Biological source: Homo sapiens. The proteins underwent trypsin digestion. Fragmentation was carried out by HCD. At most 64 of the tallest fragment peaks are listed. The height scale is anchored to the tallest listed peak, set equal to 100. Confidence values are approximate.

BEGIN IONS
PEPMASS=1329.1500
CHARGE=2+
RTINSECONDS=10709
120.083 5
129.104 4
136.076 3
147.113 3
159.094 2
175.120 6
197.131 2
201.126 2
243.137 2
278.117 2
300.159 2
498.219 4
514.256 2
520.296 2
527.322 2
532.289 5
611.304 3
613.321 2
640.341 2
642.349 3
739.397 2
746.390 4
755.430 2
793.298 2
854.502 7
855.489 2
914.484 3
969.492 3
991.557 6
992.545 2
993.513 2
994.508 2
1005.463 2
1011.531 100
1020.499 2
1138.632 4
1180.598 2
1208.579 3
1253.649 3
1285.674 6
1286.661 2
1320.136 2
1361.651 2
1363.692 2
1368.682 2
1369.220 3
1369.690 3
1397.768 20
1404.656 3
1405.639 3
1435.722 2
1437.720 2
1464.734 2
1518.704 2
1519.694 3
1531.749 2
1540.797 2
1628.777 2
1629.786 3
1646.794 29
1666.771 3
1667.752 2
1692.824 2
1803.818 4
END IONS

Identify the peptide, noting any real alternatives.
  KLGIDDLVHFDFMDPPAPETLMR - probable

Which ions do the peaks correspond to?
120.08 [Imm-F]; 175.12 [y1]; 520.30 [y4]; 527.32 [b5]; 642.35 [b6]; 746.39 [y6]; 755.43 [b7]; 854.50 [b8]; 914.48 [y8]; 991.56 [b9]; 993.51 [y9-H2O]; 994.51 [y9-NH3]; 1011.53 [y9]; 1138.63 [b10]; 1208.58 [y21^2]; 1253.65 [b11]; 1320.14 [precursor-H2O^2]; 1404.66 [y12]; 1519.69 [y13]; 1531.75 [b13]; 1628.78 [b14-H2O]; 1629.79 [b14-NH3]; 1646.79 [b14]; 1666.77 [y14]; 1803.82 [y15]

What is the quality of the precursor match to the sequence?
The theoretical value, m/z 1329.1587, yields a relative error of -6.6 ppm.

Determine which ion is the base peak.
Identity of m/z 1011.531: y9 - the last 9 residues (PPAPETLMR), charge 1+.

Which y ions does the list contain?
y1, y4, y6, y8, y9, y12, y13, y14, y15 and y21.